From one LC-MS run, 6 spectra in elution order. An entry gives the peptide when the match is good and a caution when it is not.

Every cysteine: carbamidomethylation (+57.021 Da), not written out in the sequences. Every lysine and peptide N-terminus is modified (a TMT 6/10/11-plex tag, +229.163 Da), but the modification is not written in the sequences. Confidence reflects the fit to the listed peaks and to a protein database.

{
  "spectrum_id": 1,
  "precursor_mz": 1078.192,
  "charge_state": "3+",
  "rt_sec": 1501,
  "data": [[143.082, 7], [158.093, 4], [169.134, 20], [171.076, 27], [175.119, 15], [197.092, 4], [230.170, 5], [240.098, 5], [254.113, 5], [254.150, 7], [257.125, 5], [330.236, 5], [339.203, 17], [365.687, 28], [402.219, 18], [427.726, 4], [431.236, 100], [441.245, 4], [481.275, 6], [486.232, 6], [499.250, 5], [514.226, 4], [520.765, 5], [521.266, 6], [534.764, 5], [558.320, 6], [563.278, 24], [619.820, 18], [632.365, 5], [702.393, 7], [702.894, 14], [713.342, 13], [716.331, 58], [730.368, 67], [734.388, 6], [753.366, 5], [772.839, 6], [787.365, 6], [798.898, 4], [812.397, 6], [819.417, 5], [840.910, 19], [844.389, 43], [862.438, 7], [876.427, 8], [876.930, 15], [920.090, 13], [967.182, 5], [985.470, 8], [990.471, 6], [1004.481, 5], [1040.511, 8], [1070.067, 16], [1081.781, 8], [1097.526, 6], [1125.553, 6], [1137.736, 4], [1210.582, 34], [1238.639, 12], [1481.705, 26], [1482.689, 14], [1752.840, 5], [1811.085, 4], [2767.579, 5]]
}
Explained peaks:
175.119 y1 +R
431.236 y4 +AGQ
716.331 y7 +P[Oxidation]GD
787.365 y8 +A
844.389 y9 +G
1040.511 y11 +PV
520.765 y11++
1097.526 y12 +G
1210.582 y13 +P[Oxidation]
1481.705 y16 +P[Oxidation]GT
402.219 b2 +GD
558.320 b3 +R
730.368 b5 +GD
365.687 b5++
499.250 b8++ +P[Oxidation]GP
534.764 b9++ +A
1125.553 b10 +G
563.278 b10++
1238.639 b11 +L
619.820 b11++
812.397 b15++
840.910 b16++ +G
876.427 b17++ +A
158.093 y1-NH3
713.342 b5-NH3
143.082 internal-P[Oxidation]G-CO
171.076 internal-P[Oxidation]G
254.150 internal-GPV
257.125 internal-QGA
339.203 internal-PAGL
514.226 internal-P[Oxidation]GSQGA
230.170 whole tag
521.266 y11++ 13C
876.930 b17++ 13C
First choice: GDRGDP[Oxidation]GPAGLP[Oxidation]GSQGAP[Oxidation]GTP[Oxidation]GPVGAP[Oxidation]GDAGQR
Conf.: likely

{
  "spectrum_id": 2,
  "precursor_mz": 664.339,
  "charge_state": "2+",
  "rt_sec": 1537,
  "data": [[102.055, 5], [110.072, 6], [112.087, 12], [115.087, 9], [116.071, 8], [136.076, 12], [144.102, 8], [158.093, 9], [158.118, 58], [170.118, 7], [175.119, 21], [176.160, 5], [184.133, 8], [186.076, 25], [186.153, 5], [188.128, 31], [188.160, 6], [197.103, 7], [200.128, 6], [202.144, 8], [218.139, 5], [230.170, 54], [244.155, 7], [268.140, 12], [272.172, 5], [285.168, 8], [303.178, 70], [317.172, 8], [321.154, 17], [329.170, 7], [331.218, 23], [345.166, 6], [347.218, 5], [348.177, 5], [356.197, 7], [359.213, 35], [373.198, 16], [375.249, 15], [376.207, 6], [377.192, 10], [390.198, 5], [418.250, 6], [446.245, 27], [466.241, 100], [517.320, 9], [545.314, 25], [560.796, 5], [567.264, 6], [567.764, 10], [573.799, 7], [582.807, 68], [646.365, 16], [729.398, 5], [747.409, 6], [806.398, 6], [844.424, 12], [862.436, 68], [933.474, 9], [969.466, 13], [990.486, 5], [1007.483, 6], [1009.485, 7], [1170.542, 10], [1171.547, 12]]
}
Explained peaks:
466.241 y4
969.466 y9
359.213 b1 +E
446.245 b2 +S
545.314 b3 +V
646.365 b4 +T
747.409 b5 +T
862.436 b6 +D
933.474 b7 +A
990.486 b8 +G
573.799 b9++ +R
321.154 y2-NH3
377.192 y3-H2O
729.398 b5-H2O
844.424 b6-H2O
331.218 a1
418.250 a2
517.320 a3
285.168 internal-AGR
102.055 imm E
112.087 imm R-NH3
136.076 imm Y
230.170 whole tag
First choice: ESVTTDAGRY
Conf.: confident
Organism: Mus musculus

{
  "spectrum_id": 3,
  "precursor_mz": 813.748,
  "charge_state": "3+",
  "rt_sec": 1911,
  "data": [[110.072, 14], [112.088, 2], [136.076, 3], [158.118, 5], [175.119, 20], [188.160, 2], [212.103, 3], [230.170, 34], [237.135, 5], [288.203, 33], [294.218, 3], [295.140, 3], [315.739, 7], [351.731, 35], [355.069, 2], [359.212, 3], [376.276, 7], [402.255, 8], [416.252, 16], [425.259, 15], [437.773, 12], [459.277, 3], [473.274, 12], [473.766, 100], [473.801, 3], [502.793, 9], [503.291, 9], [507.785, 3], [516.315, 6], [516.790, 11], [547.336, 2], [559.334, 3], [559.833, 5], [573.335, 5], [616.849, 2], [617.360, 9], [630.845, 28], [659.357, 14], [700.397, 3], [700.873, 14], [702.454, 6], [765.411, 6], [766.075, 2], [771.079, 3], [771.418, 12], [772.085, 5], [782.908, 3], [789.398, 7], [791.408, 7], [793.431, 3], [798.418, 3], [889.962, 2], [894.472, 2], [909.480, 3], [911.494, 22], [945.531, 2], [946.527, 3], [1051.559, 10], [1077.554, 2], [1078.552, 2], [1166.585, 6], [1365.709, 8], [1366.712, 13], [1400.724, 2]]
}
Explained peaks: nothing assigned
First choice: no reliable match

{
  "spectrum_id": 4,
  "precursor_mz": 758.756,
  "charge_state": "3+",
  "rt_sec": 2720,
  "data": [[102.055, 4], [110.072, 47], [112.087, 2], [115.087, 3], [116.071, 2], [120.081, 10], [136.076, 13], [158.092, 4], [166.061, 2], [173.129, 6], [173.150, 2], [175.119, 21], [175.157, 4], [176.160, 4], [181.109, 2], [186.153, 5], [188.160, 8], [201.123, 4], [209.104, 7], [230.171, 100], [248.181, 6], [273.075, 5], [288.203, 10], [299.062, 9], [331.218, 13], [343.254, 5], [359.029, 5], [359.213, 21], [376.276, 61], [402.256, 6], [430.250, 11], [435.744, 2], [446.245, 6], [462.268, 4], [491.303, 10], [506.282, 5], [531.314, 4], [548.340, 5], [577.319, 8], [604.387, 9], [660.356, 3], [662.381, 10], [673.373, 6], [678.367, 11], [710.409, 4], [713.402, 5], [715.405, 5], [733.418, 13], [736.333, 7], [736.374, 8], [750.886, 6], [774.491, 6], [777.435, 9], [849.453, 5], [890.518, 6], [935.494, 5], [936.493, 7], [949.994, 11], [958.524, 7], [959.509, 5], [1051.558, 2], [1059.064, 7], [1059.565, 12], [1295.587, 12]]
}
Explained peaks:
376.276 y1 +K
491.303 y2 +D
604.387 y3 +I
774.491 y5 +GI
958.524 y15++
359.213 b1 +E
430.250 b2 +A
577.319 b3 +F
678.367 b4 +T
777.435 b5 +V
890.518 b6 +I
750.886 b11++
949.994 b15++
660.356 b4-H2O
331.218 a1
402.256 a2
102.055 imm E
112.087 imm R-NH3
120.081 imm F
230.171 whole tag
First choice: EAFTVID[Dehydrated]QNRDGIIDK
Conf.: possible
Alternatives: EAFTVIDQNRD[Dehydrated]GIIDK - possible

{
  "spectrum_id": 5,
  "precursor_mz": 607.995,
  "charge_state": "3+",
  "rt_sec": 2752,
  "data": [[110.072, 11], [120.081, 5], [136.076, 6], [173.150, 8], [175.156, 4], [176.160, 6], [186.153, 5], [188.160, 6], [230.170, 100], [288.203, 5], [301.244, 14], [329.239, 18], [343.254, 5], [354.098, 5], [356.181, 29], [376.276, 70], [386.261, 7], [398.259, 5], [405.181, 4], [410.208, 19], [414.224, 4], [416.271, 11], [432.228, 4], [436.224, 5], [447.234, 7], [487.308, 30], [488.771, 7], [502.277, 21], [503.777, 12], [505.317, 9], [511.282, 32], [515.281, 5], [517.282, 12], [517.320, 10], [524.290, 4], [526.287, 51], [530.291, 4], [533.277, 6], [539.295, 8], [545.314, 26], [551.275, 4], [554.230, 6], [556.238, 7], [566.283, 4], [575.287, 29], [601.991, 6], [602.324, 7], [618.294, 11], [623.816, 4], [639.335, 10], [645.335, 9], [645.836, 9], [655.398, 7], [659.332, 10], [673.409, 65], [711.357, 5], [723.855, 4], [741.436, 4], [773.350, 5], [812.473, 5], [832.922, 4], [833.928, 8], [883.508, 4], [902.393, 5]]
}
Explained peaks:
376.276 y1 +K
505.317 y2 +E
673.409 y4 +PA
639.335 y10++
329.239 b1 +V
416.271 b2 +S
545.314 b3 +E
741.436 b5 +PV
812.473 b6 +A
883.508 b7 +A
487.308 y2-H2O
655.398 y4-H2O
405.181 y5-NH3++
398.259 b2-H2O
301.244 a1
517.320 a3
601.991 precursor-H2O+++
602.324 precursor-NH3+++
230.170 whole tag
First choice: VSEPVAALDPAEK + a calcium ion in place of two protons (+37.947 Da) (site open)
Conf.: probable
Organism: Mus musculus

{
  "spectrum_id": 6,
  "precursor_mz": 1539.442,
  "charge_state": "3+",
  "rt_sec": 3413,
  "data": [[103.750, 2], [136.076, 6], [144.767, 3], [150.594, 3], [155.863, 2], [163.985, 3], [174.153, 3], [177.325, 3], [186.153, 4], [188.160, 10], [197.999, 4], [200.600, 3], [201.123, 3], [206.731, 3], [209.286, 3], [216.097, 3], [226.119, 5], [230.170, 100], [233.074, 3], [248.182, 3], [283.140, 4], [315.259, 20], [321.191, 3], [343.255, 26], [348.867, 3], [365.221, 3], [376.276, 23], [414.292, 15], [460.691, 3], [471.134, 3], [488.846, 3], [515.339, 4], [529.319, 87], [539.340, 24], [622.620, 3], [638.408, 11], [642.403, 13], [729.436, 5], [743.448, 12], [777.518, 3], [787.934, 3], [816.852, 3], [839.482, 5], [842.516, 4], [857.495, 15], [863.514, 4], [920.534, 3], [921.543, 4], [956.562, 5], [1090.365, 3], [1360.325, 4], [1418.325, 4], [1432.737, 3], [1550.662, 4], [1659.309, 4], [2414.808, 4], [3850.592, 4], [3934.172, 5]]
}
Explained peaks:
376.276 y1 +K
539.340 y2 +Y
638.408 y3 +V
863.514 y5 +PQ
920.534 y6 +G
343.255 b1 +I
414.292 b2 +A
529.319 b3 +D
642.403 b4 +I
729.436 b5 +S
857.495 b6 +Q
956.562 b7 +V
839.482 b6-H2O
315.259 a1
201.123 internal-IS
216.097 internal-SQ
226.119 internal-PQ
283.140 internal-QGP
136.076 imm Y
230.170 whole tag
921.543 y6 13C
First choice: IADISQVYTQNAEM[Oxidation]RPLGCCMILIGIDEEQGPQVYK as its M+2 isotope
Conf.: unlikely
Alternatives: IADISQVYTQNAEMRPLGCCM[Oxidation]ILIGIDEEQGPQVYK as its M+2 isotope - unlikely; IADISQVYTQN[Deamidated]AEM[Oxidation]RPLGCCMILIGIDEEQGPQVYK as its M+1 isotope - unlikely; IADISQVYTQ[Deamidated]NAEM[Oxidation]RPLGCCMILIGIDEEQGPQVYK as its M+1 isotope - unlikely

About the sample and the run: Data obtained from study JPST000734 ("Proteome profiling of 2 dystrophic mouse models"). The biological material was derived from Mus musculus. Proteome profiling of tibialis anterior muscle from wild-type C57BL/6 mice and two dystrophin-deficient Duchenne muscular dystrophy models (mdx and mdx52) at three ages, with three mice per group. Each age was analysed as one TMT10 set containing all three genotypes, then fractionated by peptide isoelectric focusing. Experimental condition: strain: C57BL/6 background; material: tibialis anterior muscle; health: mixed: healthy and Duchenne muscular dystrophy models; multiplexed genotypes: wild type, mdx, mdx52 (3 mice each); fraction: IEF fraction 28. The enzyme used for digestion was trypsin. Tandem mass spectra were obtained on Q Exactive by means of HCD fragmentation.